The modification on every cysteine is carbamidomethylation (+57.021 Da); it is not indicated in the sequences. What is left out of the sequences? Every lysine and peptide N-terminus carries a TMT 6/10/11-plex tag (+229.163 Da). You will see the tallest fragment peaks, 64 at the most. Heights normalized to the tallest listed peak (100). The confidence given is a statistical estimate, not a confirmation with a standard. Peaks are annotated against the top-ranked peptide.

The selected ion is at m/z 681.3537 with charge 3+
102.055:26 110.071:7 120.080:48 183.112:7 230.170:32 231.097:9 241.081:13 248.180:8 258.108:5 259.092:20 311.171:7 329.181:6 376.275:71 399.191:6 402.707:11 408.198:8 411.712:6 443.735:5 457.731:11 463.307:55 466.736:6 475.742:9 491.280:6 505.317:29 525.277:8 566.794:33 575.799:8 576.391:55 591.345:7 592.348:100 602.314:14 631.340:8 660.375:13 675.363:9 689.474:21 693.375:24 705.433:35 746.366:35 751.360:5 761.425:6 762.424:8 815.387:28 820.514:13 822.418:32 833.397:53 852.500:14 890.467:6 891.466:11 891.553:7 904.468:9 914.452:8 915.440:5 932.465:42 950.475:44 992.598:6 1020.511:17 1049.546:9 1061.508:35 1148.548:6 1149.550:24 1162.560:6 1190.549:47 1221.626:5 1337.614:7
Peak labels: y3 at 592.35, y1 at 376.28, b5 at 833.40, imm F at 120.08, b8 at 1190.55, b6 at 932.47, b7 at 1061.51, y4 at 705.43, b4 at 746.37, tag ion at 230.17, y2 at 505.32, b5-H2O at 815.39, imm E at 102.06, int(EE) at 259.09, y5 at 852.50, int(EE-H2O) at 241.08, int(EE-CO) at 231.10, a6 at 904.47, b6-H2O at 914.45, b3 at 631.34, b9 at 1337.61, y6^2 at 491.28, a8 at 1162.56, b6-NH3 at 915.44
Proposed sequence: WNTDSVEEFLSEK (confidence 0.99)
Modified residues: only the fixed ones
Mass error: -0.8 ppm
Backbone bonds with an ion: 10 of 12
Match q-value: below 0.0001
Residues the ladder does not order: W1-T3
Likely co-fragmented peptide: NFTTEQVTAMLLSK (3+, m/z 681.05): y2 at 463.31, y3 at 576.39, y4 at 689.47, b4 at 693.38, y5 at 820.51, b5 at 822.42, y6 at 891.55, b6 at 950.48, y7 at 992.60, b7 at 1049.55, b9 at 1221.63

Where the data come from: Sample from Felis catus. The study profiles metabolic reprogramming in the kidneys of domestic cats with spontaneous chronic kidney disease, comparing healthy controls, early-stage (IRIS 1/2) and late-stage (IRIS 3/4) CKD. Renal cortex and medulla proteomes were measured with TMT 6-plex multiplexing, with pooled reference channels in every set, alongside serum metabolomics and tissue RNA-seq. Sample details: material: kidney cortex. Digestion enzyme: trypsin. Instrument = Orbitrap Fusion Lumos.